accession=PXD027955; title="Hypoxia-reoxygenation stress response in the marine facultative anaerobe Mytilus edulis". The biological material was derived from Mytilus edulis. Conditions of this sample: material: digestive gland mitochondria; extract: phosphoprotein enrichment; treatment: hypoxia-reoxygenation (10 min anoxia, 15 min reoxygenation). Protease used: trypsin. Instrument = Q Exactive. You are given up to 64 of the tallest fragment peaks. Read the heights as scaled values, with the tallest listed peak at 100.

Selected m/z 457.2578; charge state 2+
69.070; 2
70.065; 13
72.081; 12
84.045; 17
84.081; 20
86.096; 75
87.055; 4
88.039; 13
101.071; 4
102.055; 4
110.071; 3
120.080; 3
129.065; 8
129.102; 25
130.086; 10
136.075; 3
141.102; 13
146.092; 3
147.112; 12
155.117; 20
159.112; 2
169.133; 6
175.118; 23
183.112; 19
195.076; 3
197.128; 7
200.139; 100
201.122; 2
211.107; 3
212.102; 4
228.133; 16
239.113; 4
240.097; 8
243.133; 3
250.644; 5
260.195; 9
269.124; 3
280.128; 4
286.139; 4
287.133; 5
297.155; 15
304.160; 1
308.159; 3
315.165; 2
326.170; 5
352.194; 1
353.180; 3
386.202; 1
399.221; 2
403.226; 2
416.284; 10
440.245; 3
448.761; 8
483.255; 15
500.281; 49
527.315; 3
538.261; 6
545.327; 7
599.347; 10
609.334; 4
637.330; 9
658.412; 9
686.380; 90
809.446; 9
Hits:
  NISVPVER [99%]
Share of listed intensity explained: 67%; Bonds covered: 6 of 7; From protein: Peroxisomal membrane protein PEX16 (MEDL_2328, A0A8S3PVE6); Location: 79-86; Protein's organism: Mytilus edulis
Fragment annotation: 175.118 = y1, 304.160 = y2, 403.226 = y3, 500.281 = y4, 250.644 = y4^2, 599.347 = y5, 686.380 = y6, 228.133 = b2, 315.165 = b3, 287.133 = y2-NH3, 386.202 = y3-NH3, 483.255 = y4-NH3, 211.107 = b2-NH3, 297.155 = b3-H2O, 87.055 = a1, 200.139 = a2, 169.133 = int VP-CO, 183.112 = int IS-H2O, 197.128 = int VP, 201.122 = int IS, 308.159 = int PVE-H2O, 326.170 = int PVE, 70.065 = imm(P), 72.081 = imm(V), 84.045 = imm(E-H2O), 86.096 = imm(L/I), 102.055 = imm(E)